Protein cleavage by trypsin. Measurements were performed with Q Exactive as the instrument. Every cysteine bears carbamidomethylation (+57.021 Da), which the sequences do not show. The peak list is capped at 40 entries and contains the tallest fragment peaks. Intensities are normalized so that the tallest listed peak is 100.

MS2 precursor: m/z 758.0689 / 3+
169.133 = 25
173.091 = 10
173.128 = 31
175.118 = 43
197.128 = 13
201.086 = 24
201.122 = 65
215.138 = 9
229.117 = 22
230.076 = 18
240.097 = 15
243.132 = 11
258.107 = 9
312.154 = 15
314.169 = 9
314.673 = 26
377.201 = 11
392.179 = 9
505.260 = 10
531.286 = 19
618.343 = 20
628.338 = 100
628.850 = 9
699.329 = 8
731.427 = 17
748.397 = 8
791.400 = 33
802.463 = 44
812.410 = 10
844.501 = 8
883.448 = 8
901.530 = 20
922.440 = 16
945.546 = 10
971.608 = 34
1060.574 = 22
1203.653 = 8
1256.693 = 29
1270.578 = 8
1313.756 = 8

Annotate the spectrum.
y3 = 377.201 | y4 = 505.260 | y5 = 618.343 | y6 = 731.427 | y7 = 802.463 | y8 = 901.530 | y11 = 1203.653 | b2 = 201.086 | b3 = 314.169 | b6 = 699.329 | b7 = 812.410 | b8 = 883.448 | a2 = 173.091

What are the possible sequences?
AELEQQLASVNSTVAILQTEK (99%)

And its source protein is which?
General vesicular transport factor p115 (USO1, A0A671WUZ8), residues 888 to 908.

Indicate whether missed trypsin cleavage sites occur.
Zero.